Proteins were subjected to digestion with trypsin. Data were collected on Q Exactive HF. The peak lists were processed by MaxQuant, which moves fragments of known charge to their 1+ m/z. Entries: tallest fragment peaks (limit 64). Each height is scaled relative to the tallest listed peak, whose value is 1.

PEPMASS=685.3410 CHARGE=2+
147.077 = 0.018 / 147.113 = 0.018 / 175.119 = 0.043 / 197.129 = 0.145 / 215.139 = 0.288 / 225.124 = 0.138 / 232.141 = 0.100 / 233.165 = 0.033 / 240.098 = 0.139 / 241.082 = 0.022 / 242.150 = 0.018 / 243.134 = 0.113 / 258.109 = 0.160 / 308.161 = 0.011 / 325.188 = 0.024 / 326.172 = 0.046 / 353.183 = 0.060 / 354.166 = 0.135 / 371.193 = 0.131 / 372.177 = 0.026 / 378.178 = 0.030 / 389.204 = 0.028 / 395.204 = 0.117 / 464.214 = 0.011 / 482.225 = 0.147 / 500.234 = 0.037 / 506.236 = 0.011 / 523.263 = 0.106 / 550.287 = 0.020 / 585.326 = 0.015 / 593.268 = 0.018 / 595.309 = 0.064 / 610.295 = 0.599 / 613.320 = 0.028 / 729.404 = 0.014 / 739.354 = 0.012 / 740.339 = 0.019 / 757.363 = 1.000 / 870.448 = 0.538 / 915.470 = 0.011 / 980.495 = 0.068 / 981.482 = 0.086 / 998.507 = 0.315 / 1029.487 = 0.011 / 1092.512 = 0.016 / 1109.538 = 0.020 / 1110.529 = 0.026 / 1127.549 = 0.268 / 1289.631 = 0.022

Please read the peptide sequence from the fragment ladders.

The precursor sits at m/z 685.3410 with charge 2+, so the neutral mass is 1368.667 Da.

Beginning at water plus a proton (19.018), read the y ions from the C-terminus:
y1 175.119: +156.101 = R
y2 232.141: +57.022 = G
y3 395.204: +163.063 = Y
y4 523.263: +128.059 = Q
y5 610.295: +87.032 = S
y6 757.363: +147.068 = F
y7 870.448: +113.085 = L/I
y8 998.507: +128.059 = Q
y9 1127.549: +129.042 = E
Beyond the last y ion, up to the whole peptide (MH+): 242.13 = a gap (could be E + L/I, or K + N, in either order)

b series, N-terminal residue first, counted from a proton (1.007):
b2 243.134: +242.127 = a gap (could be E + L/I, or K + N, in either order)
b3 372.177: +129.043 = E
b4 500.234: +128.057 = Q
b5 613.320: +113.086 = L/I

So far the sequence reads [242.127]EQLFSQYGR, with masses in place of the unread parts. Each L may be isoleucine.

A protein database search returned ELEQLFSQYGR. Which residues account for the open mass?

Gap 242.127 -> EL (242.127)
Whole peptide: calculated 1368.667 Da, measured 1368.667.

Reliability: 0.99
Identified fragments: 175.119 y1; 215.139 a2; 225.124 b2-H2O; 232.141 y2; 240.098 int. EQ-H2O; 242.150 int. QL; 243.134 b2; 258.109 int. EQ; 353.183 int. LEQ-H2O; 354.166 b3-H2O; 371.193 int. LEQ; 372.177 b3; 378.178 y3-NH3; 395.204 y3; 482.225 b4-H2O; 500.234 b4; 506.236 y4-NH3; 523.263 y4; 585.326 a5; 593.268 y5-NH3; 595.309 b5-H2O; 610.295 y5; 613.320 b5; 739.354 y6-H2O; 740.339 y6-NH3; 757.363 y6; 870.448 y7; 980.495 y8-H2O; 981.482 y8-NH3; 998.507 y8; 1109.538 y9-H2O; 1110.529 y9-NH3; 1127.549 y9